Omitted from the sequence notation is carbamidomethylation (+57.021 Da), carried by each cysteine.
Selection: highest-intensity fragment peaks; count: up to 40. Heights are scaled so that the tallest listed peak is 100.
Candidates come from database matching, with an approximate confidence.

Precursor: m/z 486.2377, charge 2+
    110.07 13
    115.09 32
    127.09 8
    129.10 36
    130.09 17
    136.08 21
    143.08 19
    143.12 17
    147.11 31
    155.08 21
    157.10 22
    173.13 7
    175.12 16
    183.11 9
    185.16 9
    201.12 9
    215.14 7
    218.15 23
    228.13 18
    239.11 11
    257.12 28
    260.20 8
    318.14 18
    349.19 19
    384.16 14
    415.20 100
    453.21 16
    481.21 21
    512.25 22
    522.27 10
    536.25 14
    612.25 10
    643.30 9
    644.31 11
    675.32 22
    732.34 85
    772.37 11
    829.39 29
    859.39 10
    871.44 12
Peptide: AAPGYYMAK 0.99
Mods: none
Calculated mass: 970.4582 Da
Error: +2.7 ppm
Backbone bonds with an ion: 7 of 8
Neutral mass: 970.461 Da
Fragment matches: a2 at 115.09, int PG-CO at 127.09, y1-H2O at 129.10, y1-NH3 at 130.09, imm. Y at 136.08, b2 at 143.08, y1 at 147.11, int PG at 155.08, y2-NH3 at 201.12, y2 at 218.15, int PGY at 318.14, y3 at 349.19, int GYY at 384.16, y7^2+ at 415.20, int PGYY at 481.21, y4 at 512.25, int PGYYM at 612.25, y5 at 675.32, y6 at 732.34, y7 at 829.39

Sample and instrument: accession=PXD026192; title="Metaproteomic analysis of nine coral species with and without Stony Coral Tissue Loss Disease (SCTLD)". Experimental condition: organism: Colpophyllia natans; material: coral nubbin (tissue with skeleton). Protein cleavage by trypsin. Instrument for these spectra: Orbitrap Fusion Lumos.